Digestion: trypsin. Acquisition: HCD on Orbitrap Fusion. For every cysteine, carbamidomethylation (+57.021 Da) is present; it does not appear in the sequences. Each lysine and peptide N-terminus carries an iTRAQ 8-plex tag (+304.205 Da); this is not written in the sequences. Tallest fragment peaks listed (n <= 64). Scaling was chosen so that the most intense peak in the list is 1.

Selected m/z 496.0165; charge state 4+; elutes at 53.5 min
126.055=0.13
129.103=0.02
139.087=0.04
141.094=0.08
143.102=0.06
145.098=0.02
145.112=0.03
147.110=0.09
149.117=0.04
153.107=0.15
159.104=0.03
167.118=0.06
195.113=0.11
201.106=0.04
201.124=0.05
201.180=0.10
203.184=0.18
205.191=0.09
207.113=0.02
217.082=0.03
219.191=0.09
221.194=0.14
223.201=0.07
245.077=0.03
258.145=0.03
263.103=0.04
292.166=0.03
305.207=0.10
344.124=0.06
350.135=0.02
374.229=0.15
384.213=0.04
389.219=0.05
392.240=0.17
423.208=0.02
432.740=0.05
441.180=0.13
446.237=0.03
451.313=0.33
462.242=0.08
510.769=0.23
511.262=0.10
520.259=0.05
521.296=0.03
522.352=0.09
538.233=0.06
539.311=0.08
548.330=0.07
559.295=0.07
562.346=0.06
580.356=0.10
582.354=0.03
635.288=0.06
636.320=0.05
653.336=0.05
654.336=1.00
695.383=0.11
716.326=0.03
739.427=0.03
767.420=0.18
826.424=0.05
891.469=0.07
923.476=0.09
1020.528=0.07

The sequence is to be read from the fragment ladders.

For precursor m/z 496.0165 and charge 4+: neutral mass 1980.037 Da.

Here is the y series, read from the C-terminus and starting from water plus a proton (19.018):
y1 451.313: +432.295 = K(+304.21)
y2 580.356: +129.043 = E
y3 695.383: +115.027 = D
y4 826.424: +131.041 = M
y5 923.476: +97.052 = P
y6 1020.528: +97.052 = P
Whole peptide (MH+) minus the last y ion: 960.52 = a gap, left open

b series | from N-terminus | start H+ (1.007):
b1 392.240: +391.233 = S with the terminal +304.21
b2 539.311: +147.071 = F
b3 654.336: +115.025 = D
b4 767.420: +113.084 = L/I

Between the cleavages of b 767.420 and y 1020.528, by the precursor mass: 194.10 = maybe P + P

These steps get as far as SFDL[gap 194.10]PPMDEK, leaving the gaps open. Any L could be I.

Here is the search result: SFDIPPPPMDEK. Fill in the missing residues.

The gap of 194.10 is PP, calculated 194.106.
The whole peptide comes to 1980.049 Da, against 1980.037 measured.

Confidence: 0.99
Peaks accounted for:
mz,ion
654.336,b_3
451.313,y_1
510.769,y_6++
767.420,b_4
392.240,b_1
441.180,internal-PPMD
195.113,internal-PP
695.383,y_3
580.356,y_2
923.476,y_5
462.242,y_5++
539.311,b_2
559.295,y_7++
1020.528,y_6
562.346,y_2-H2O
167.118,internal-PP-CO
538.233,internal-PPPMD
344.124,internal-PMD
636.320,b_3-H2O
389.219,internal-PPPP
826.424,y_4
520.259,internal-PPPPM
263.103,internal-FD
292.166,internal-PPP
217.082,internal-DE-CO
521.296,b_2-H2O
245.077,internal-DE
739.427,a_4